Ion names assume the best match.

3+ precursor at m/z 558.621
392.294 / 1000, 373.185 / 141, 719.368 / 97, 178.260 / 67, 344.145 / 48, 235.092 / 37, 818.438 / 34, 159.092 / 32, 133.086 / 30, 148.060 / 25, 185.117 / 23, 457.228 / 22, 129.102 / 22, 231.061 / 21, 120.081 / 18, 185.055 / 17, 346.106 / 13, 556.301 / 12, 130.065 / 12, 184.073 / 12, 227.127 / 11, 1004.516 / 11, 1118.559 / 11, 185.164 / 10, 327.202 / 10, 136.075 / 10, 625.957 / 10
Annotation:
* 148.060 = y1 +E
* 235.092 = y2 +S
* 719.368 = y6
* 818.438 = y7 +V
* 1004.516 = y8 +W
* 1118.559 = y9 +N
* 231.061 = b2 +DD
* 344.145 = b3 +I
* 457.228 = b4 +I
* 556.301 = b5 +V
* 159.092 = immonium W
Peptide matches:
1) DDIIVNWVNRTLSE | confident, 99%
Elemental formula: C73H116N20O25 | Protein match: Plastin-3 (PLS3, P13797) | Residues: 521-534 | Observed mass: 1672.841 Da | Stretches of unproven order: N9-L12

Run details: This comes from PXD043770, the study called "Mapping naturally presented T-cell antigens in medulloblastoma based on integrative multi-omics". The sample comes from Homo sapiens. Experimental condition: material: brain tumor tissue; clinical group: medulloblastoma; extract: HLA class II immunoprecipitation (Tü39 and L243). Data were acquired on peptides that had not been treated with a protease. Spectra were recorded on Orbitrap Fusion Lumos using HCD fragmentation.